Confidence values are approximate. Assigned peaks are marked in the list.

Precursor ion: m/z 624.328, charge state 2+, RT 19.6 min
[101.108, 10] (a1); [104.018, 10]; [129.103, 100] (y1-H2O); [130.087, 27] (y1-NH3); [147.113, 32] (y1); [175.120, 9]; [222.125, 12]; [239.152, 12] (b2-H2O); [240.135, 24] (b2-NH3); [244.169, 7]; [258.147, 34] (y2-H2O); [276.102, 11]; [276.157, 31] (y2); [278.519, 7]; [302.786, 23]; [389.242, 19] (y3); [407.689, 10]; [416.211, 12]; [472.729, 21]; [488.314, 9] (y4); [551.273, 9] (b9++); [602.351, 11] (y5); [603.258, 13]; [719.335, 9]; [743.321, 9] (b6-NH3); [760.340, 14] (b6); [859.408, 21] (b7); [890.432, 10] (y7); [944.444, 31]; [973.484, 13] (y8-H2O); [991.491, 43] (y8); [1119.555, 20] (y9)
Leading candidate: KQTC[+57.0215]QNVLEK
Probability correct: 99%
Competing matches: nothing close
Modified residues: carbamidomethylation on C4
Share of listed intensity explained: 72%
Cleavages seen: 8 of 9
Protein: Unconventional myosin-Va (Myo5a, Q9QYF3)
Taxon: Rattus norvegicus

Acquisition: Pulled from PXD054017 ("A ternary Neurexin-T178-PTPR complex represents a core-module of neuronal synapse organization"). The study's record names Mus musculus and Rattus norvegicus. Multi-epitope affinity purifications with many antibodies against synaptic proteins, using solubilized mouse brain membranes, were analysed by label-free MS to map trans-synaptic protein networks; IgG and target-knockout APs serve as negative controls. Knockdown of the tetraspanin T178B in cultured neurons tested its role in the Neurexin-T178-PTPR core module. Proteins were digested with trypsin. Which fragmentation method? HCD.